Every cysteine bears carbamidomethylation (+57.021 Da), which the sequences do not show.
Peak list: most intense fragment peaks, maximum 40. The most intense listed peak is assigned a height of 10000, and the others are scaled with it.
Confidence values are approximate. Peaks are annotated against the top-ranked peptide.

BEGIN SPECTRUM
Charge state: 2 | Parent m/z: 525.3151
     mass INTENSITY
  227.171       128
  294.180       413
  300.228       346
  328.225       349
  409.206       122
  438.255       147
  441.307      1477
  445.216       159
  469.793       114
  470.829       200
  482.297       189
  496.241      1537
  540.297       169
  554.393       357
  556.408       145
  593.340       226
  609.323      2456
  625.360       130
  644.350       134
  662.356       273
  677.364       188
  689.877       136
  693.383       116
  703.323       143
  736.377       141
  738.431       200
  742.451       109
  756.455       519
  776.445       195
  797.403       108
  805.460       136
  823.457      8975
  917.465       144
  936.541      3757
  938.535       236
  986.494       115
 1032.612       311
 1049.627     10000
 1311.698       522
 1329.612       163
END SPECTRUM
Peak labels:
1049.63	precursor
823.46	y6
936.54	y7
609.32	y5
496.24	y4
441.31	b3
756.46	b6
294.18	y2
554.39	b4
328.23	int LK(hib)
300.23	int LK(hib)-CO
738.43	b6-H2O
227.17	b2
409.21	y3
Suggested sequence: ILK(hib)ISDFK
Confidence: 90%
Chemical formula: C50H84N10O14
Calculated monoisotopic mass: 1048.6168 Da
Mass error: -1.1 ppm
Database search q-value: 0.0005
Species: Mus musculus
Stretches of unproven order: F7-K8

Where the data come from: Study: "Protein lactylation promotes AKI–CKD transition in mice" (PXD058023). Sample organism: Mus musculus. Protein cleavage by trypsin. Instrument used: timsTOF Pro. Where isotope peaks gave a fragment's charge, it was converted to its singly charged m/z.